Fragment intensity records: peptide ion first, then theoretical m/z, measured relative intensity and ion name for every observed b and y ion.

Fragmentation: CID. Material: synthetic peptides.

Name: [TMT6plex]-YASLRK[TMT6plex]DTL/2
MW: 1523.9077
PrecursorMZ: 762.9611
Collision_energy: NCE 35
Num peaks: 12
393.234 3 b1
464.271 2 b2
551.303 1 b3
566.848 2 y8^2
589.377 4 b6^2
646.890 100 b7^2
697.414 11 b8^2
705.434 3 y4
820.488 2 b5
861.536 1 y5
1061.652 2 y7
1132.689 3 y8

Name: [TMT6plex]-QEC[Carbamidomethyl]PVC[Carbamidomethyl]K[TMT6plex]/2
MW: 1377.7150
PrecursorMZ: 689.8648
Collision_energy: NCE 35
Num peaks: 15
358.229 35 b1
366.717 3 y4^2
376.276 28 y1
446.733 9 y5^2
487.271 85 b2
511.254 3 y6^2
536.306 34 y2
635.375 11 y3
647.302 74 b3
732.428 100 y4
744.355 2 b4
843.423 23 b5
892.458 75 y5
1003.454 18 b6
1021.501 68 y6

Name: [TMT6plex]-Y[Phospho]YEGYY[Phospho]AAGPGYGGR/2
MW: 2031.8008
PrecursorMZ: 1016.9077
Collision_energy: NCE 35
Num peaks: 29
289.162 1 y3
332.164 1 y7^2
452.225 6 y4
473.200 17 b1
509.247 3 y5
606.299 26 y6
636.263 10 b2
663.321 45 y7
699.280 3 y13^2
734.358 28 y8
765.306 37 b3
780.811 3 y14^2
805.395 23 y9
822.327 9 b4
985.391 100 b5
1048.425 12 y10
1211.488 6 y11
1228.420 16 b6
1268.510 39 y12
1299.457 24 b7
1370.495 33 b8
1397.552 3 y13
1427.516 22 b9
1524.569 3 b10
1560.615 10 y14
1581.590 4 b11
1744.653 6 b12
1801.675 2 b13
1858.696 4 b14

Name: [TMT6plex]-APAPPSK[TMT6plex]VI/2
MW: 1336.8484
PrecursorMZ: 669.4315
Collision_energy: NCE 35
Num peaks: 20
231.170 2 y2
301.207 49 b1
386.760 3 y5^2
398.260 4 b2
435.287 48 y6^2
469.297 33 b3
470.805 6 y7^2
519.331 6 y8^2
554.350 21 b7^2
566.350 2 b4
588.428 3 y3
603.884 35 b8^2
663.403 1 b5
675.460 2 y4
750.435 2 b6
772.513 9 y5
869.566 65 y6
940.603 5 y7
1037.656 100 y8
1107.693 1 b7

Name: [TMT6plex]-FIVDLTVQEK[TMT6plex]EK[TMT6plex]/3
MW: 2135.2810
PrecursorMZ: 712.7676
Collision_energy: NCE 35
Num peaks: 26
376.276 27 y1
377.239 27 b1
431.792 43 y3^2
490.323 23 b2
496.313 9 y4^2
505.318 17 y2
560.342 22 y5^2
589.391 18 b3
609.877 23 y6^2
660.400 34 y7^2
704.418 61 b4
716.942 15 y8^2
774.456 28 y9^2
816.492 17 b10^2
817.502 24 b5
823.990 27 y10^2
862.576 11 y3
881.014 71 b11^2
918.550 11 b6
991.619 100 y4
1017.618 6 b7
1119.677 10 y5
1145.677 5 b8
1218.746 4 y6
1274.719 9 b9
1319.793 2 y7

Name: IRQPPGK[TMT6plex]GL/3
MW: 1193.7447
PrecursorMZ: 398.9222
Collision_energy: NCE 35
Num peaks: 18
132.102 5 y1
189.123 15 y2
199.629 5 b3^2
248.156 12 b4^2
270.192 19 b2
273.694 1 y3^2
296.682 7 b5^2
302.205 1 y4^2
325.193 12 b6^2
350.731 37 y5^2
463.287 17 y7^2
495.304 6 b4
503.822 100 b7^2
532.332 87 b8^2
541.338 11 y8^2
546.381 8 y3
603.403 16 y4
700.456 9 y5

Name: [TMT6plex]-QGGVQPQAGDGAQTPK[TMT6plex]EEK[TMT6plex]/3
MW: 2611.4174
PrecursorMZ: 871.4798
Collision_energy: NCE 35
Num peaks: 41
358.229 5 b1
376.276 5 y1
415.250 2 b2
472.272 7 b3
505.318 5 y2
544.839 18 y5^2
571.340 13 b4
595.363 7 y6^2
634.361 3 y3
659.393 4 y7^2
694.911 3 y8^2
699.399 51 b5
723.422 100 y9^2
780.935 3 y10^2
796.451 1 b6
809.446 8 y11^2
844.965 8 y12^2
924.510 8 b7
957.520 30 y14^2
990.039 1 b16^2
991.619 2 y4
995.547 7 b8
1021.550 3 y15^2
1052.569 3 b9
1054.560 8 b17^2
1071.084 4 y16^2
1088.672 32 y5
1099.594 3 y17^2
1119.082 11 b18^2
1128.105 15 y18^2
1167.596 39 b10
1189.719 8 y6
1224.617 2 b11
1295.654 4 b12
1317.778 2 y7
1388.815 1 y8
1423.713 3 b13
1445.836 5 y9
1524.760 3 b14
1617.885 2 y11
1914.033 1 y14

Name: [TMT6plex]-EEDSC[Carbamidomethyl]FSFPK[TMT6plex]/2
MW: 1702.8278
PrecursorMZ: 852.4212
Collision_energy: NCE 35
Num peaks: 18
359.213 14 b1
376.276 25 y1
473.328 88 y2
488.255 18 b2
603.282 100 b3
620.397 18 y3
673.318 3 y9^2
690.314 12 b4
707.429 21 y4
854.497 1 y5
997.413 18 b6
1014.528 8 y6
1084.445 26 b7
1101.560 78 y7
1216.587 15 y8
1231.514 40 b8
1328.567 7 b9
1345.630 8 y9

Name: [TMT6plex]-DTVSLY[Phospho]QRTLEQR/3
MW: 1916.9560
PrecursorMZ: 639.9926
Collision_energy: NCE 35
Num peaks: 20
216.614 2 y3^2
303.178 36 y2
345.197 7 b1
401.730 3 y6^2
432.220 4 y3
446.245 5 b2
465.759 3 y7^2
545.313 14 b3
587.274 4 y8^2
632.345 3 b4
646.352 7 y5
687.332 15 y10^2
736.867 3 y11^2
743.879 5 b10^2
745.429 8 b5
787.390 13 y12^2
808.400 100 b11^2
872.429 22 b12^2
988.459 3 b6
1116.518 2 b7